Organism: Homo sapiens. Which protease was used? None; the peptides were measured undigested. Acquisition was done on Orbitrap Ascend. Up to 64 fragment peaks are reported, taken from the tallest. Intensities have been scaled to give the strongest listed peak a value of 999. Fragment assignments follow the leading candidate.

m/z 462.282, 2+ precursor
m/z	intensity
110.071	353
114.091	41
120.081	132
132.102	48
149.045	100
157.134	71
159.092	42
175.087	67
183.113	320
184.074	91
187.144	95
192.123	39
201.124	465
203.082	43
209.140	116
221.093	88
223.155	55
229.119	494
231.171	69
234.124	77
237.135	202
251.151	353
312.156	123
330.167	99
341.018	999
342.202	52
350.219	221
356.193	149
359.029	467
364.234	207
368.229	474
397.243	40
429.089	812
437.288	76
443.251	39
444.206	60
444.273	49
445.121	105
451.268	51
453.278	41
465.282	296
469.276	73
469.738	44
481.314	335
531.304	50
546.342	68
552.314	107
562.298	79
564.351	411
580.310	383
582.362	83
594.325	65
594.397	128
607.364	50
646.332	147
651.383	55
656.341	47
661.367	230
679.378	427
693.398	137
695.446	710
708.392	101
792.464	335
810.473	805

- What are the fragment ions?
  y(1) at 132.102, y(2) at 231.171, y(3) at 368.229, y(4) at 481.314, y(5) at 594.397, y(6) at 695.446, y(7) at 810.473, b(2) at 229.119, b(3) at 330.167, b(4) at 443.251, b(6) at 693.398, b(7) at 792.464, y(1)-H2O at 114.091, y(3)-H2O at 350.219, b(3)-H2O at 312.156, a(2) at 201.124, parent-H2O++ at 453.278, internal ILH at 364.234, internal TILH at 465.282, imm. H at 110.071

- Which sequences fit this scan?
  IDTILHVL - firm, 99%

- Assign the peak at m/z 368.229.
  m/z 368.229: y(3), the last 3 residues (HVL), charge 1+.

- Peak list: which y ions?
  y1, y2, y3, y4, y5, y6 and y7.

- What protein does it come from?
  AP-1 complex subunit gamma-like 2 (AP1G2, O75843), residues 420 to 427.